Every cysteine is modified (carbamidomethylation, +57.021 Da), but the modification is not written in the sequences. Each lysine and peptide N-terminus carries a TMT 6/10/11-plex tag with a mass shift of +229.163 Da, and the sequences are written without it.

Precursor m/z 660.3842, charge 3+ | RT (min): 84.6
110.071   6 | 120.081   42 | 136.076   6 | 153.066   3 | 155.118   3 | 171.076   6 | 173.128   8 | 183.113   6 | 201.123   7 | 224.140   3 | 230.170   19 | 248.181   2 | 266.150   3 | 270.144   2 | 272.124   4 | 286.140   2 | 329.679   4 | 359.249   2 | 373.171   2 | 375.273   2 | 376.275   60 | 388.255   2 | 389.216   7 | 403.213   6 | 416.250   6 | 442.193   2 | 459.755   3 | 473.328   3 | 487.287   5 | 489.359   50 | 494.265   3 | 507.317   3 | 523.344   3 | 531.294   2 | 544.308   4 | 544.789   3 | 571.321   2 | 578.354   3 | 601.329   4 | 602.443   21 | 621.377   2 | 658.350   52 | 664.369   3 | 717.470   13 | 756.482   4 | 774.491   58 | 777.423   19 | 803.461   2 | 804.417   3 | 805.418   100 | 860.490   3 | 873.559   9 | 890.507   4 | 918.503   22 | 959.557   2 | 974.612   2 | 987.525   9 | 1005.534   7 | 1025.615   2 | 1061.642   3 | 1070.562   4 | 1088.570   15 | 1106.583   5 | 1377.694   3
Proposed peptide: WAGGGFLSTVGDLLK 99%
Modified residues: only the fixed ones
Formula: C87[13C]8H149N19[15N]2O24
Calculated monoisotopic mass: 1978.1293 Da
Error: +0.7 ppm
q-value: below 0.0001
Protein match: Serine beta-lactamase-like protein LACTB, mitochondrial (Lactb, Q9EP89)
Protein positions: 399-413
Taxon: Mus musculus
Precursor neutral mass: 1978.131 Da
Peak assignments:
120.081 imm. F
173.128 internal LS-CO
183.113 internal LS-H2O
201.123 internal LS
230.170 cleaved tag
272.124 internal VGD
286.140 internal GDL
359.249 y1-NH3
373.171 internal TVGD
376.275 y1
388.255 a1
416.250 b1
487.287 b2
489.359 y2
544.308 b3
601.329 b4
602.443 y3
658.350 b5
717.470 y4
756.482 y5-H2O
774.491 y5
777.423 a6
805.418 b6
873.559 y6
890.507 a7
918.503 b7
974.612 y7
987.525 b8-H2O
1005.534 b8
1061.642 y8
1088.570 b9-H2O
1106.583 b9
1377.694 b12

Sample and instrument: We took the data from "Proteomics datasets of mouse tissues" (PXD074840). The biological source of the sample is Mus musculus. The sample: strain: C57BL/6N; sex: male and female mixed in TMT set. The sample was digested using trypsin. Recorded with HCD fragmentation (instrument: Orbitrap Exploris 240).